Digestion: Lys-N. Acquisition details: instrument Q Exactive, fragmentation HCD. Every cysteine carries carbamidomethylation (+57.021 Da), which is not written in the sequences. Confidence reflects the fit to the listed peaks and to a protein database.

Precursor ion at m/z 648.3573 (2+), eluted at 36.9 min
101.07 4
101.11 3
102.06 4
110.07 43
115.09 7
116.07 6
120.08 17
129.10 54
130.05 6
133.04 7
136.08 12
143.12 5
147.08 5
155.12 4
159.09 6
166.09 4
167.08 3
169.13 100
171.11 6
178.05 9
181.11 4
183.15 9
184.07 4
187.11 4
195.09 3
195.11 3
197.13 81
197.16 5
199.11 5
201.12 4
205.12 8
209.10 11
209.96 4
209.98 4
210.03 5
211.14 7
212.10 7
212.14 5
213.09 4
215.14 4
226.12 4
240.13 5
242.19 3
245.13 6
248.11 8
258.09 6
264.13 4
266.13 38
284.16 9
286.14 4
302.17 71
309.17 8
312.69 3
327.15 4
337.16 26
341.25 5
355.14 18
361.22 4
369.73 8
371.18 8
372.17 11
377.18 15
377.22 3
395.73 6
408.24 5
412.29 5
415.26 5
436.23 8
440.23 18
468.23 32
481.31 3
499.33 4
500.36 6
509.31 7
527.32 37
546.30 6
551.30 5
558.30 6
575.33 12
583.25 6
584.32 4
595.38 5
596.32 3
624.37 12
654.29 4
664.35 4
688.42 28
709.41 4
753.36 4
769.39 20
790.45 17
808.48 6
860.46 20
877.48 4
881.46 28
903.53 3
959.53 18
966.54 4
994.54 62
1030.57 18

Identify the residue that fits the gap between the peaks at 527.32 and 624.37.
The spacing comes out at 97.05. That corresponds to proline (P), residue mass 97.05.

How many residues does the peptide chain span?
Peptide length = 12 residues.

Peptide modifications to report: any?
No modification to report.

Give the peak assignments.
a1 at 101.11, immonium C(cam) at 133.04, y2-18 at 187.11, y2 at 205.12, b2 at 242.19, y3-18 at 284.16, int VAD at 286.14, y3 at 302.17, b6^2+ at 312.69, b3 at 341.25, int PPC at 355.14, b7^2+ at 361.22, int PCL at 371.18, b4 at 412.29, y4 at 415.26, int PPCL at 468.23, a5 at 499.33, b5-18 at 509.31, b5 at 527.32, b10^2+ at 546.30, b6 at 624.37, int PPCLPV at 664.35, y7 at 769.39, b8 at 881.46, a9 at 966.54, b9 at 994.54

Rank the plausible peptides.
{"KIVADPPCLPVS": "99%"}

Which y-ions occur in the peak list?
y2, y3, y4 and y7.